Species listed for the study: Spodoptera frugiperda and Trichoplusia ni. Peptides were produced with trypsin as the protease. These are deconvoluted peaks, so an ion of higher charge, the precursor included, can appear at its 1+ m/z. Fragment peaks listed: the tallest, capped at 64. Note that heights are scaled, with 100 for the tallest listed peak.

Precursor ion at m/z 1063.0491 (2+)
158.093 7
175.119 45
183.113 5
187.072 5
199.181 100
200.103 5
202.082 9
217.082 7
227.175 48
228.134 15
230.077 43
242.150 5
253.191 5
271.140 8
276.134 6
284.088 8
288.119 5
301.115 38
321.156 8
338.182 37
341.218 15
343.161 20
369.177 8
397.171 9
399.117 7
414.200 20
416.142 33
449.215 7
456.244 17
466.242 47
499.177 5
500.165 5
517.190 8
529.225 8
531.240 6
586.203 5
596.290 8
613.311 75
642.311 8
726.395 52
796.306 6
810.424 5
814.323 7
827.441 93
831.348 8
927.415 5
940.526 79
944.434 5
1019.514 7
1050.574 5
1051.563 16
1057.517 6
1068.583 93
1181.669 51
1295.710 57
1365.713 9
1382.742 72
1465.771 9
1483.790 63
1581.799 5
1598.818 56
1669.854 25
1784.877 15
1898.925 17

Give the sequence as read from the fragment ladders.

For the precursor at m/z 1063.0491 in charge state 2+, the neutral mass is 2124.084 Da.

y ladder, starting at 19.018 for water plus a proton, read from the C-terminus:
y1 175.119: +156.101 = R
y2 338.182: +163.063 = Y
y3 466.242: +128.060 = Q
y4 613.311: +147.069 = F
y5 726.395: +113.084 = L/I
y6 827.441: +101.046 = T
y7 940.526: +113.085 = L/I
y8 1068.583: +128.057 = Q
y9 1181.669: +113.086 = L/I
y10 1295.710: +114.041 = N
y11 1382.742: +87.032 = S
y12 1483.790: +101.048 = T
y13 1598.818: +115.028 = D
y14 1669.854: +71.036 = A
y15 1784.877: +115.023 = D
y16 1898.925: +114.048 = N
The last y ion falls 226.17 short of MH+, which corresponds to perhaps L/I + L/I

b series, read from the N-terminus, starting from a proton (1.007):
b2 227.175: +226.168 = perhaps L/I + L/I
b3 341.218: +114.043 = N
b4 456.244: +115.026 = D
b ion 642.311: +186.067 = possibly W, or A + D, or E + G (order not shown)
b ion 944.434: +302.123 = a stretch of undetermined residues
b ion 1057.517: +113.083 = L/I

Partial sequence: <gap 226.168>NDADTSNLQLTLFQYR. L is written for L/I.

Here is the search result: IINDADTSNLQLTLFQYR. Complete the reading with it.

II weighs 226.168, for the gap of 226.168.
Peptide mass: 2124.085 Da (calculated).

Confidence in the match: almost certain, 99%
Peaks accounted for:
199.181	a2
1068.583	y8
827.441	y6
940.526	y7
613.311	y4
1382.742	y11
1483.790	y12
1295.710	y10
1598.818	y13
726.395	y5
1181.669	y9
227.175	b2
466.242	y3
175.119	y1
230.077	internal ND
301.115	internal NDA
338.182	y2
416.142	internal NDAD
1669.854	y14
343.161	internal IND
414.200	internal INDA
1898.925	y16
456.244	b4
1051.563	y8-NH3
1784.877	y15
228.134	internal IN
341.218	b3
202.082	internal SN
1465.771	y12-H2O
1365.713	y11-NH3
642.311	b6
321.156	y2-NH3
217.082	internal DT
449.215	y3-NH3
158.093	y1-NH3
276.134	internal FQ
1057.517	b10
944.434	b9
288.119	internal ADT
187.072	internal DA
1050.574	y8-H2O
1581.799	y13-NH3
242.150	internal LQ